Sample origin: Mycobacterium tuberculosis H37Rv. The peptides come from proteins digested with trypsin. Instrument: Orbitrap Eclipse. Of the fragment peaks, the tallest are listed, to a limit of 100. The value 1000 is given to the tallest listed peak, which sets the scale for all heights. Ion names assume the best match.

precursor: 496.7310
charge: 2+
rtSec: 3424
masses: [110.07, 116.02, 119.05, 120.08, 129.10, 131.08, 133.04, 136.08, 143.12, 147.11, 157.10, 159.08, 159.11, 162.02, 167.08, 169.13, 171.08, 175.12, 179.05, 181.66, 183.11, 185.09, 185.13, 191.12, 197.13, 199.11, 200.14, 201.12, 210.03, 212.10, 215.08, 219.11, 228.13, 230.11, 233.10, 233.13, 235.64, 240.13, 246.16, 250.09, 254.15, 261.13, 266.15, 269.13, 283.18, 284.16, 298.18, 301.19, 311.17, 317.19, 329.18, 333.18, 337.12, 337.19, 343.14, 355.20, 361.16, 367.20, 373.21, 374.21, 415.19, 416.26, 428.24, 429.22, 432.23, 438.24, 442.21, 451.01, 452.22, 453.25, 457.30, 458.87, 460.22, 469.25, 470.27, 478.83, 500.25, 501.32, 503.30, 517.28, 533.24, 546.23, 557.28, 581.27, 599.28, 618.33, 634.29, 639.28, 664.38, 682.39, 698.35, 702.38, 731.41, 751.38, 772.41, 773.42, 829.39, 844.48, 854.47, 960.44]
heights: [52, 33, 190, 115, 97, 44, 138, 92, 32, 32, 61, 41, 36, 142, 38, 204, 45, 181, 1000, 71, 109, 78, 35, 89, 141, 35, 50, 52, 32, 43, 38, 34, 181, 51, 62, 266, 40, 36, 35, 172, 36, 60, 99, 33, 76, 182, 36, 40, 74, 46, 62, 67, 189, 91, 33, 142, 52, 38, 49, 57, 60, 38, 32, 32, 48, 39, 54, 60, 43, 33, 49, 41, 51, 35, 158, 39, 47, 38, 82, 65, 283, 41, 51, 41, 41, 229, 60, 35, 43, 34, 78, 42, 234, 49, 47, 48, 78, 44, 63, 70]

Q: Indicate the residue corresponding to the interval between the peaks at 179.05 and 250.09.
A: The gap is 71.04, which matches alanine (A), residue mass 71.04.

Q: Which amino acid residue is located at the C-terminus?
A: Cysteine [C].

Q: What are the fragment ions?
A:
m/z 133.04: imm(C(cam))
m/z 179.05: y1
m/z 200.14: a3
m/z 228.13: b3
m/z 250.09: y2
m/z 266.15: internal PVS-H2O
m/z 284.16: internal PVS
m/z 298.18: internal TPV
m/z 337.12: y3
m/z 355.20: internal PVSA
m/z 429.22: internal VMTP
m/z 442.21: b5-H2O
m/z 460.22: b5
m/z 533.24: y5
m/z 557.28: b6
m/z 634.29: y6

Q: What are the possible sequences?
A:
1. AGVMTPVSAC(+57.02) (99%)